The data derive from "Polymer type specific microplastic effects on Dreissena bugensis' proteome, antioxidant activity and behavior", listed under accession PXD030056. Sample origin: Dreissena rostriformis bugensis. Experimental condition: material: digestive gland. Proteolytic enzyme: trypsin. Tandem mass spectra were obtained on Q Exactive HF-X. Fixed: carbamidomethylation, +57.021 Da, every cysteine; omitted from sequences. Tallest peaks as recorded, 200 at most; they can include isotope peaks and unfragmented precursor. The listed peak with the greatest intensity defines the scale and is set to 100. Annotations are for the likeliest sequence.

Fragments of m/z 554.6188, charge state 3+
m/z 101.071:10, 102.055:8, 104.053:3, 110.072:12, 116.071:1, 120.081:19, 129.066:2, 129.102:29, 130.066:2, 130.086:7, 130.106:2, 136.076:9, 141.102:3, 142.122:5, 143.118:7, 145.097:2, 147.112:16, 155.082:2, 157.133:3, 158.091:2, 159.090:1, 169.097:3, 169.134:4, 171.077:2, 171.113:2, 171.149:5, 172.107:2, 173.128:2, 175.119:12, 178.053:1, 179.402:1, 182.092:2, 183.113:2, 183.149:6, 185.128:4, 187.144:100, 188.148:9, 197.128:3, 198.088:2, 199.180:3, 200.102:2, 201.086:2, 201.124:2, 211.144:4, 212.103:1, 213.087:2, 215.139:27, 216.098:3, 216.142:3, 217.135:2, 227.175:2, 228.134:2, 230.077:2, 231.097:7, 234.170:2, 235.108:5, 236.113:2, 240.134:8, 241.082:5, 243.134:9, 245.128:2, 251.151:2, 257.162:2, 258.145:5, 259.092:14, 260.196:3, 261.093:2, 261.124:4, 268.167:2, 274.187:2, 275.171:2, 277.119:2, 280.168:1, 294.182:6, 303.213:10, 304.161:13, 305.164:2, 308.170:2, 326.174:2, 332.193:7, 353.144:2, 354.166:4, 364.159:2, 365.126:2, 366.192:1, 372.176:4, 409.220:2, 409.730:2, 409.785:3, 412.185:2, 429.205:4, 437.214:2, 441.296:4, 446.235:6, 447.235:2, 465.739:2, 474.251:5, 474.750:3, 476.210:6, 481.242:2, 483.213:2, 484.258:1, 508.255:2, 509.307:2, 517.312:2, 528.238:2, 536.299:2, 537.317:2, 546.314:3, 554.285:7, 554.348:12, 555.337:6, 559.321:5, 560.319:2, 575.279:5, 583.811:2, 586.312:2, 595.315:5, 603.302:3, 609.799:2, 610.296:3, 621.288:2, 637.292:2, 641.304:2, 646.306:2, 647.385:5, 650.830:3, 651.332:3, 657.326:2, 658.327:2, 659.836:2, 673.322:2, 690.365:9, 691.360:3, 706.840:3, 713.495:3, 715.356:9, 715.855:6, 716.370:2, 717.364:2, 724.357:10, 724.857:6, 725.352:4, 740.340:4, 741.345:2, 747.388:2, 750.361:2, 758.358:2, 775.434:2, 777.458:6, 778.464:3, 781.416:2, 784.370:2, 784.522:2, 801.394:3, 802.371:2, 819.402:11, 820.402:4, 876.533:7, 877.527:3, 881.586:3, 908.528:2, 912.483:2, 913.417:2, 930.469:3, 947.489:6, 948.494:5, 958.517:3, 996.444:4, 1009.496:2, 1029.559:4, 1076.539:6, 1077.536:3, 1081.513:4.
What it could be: none found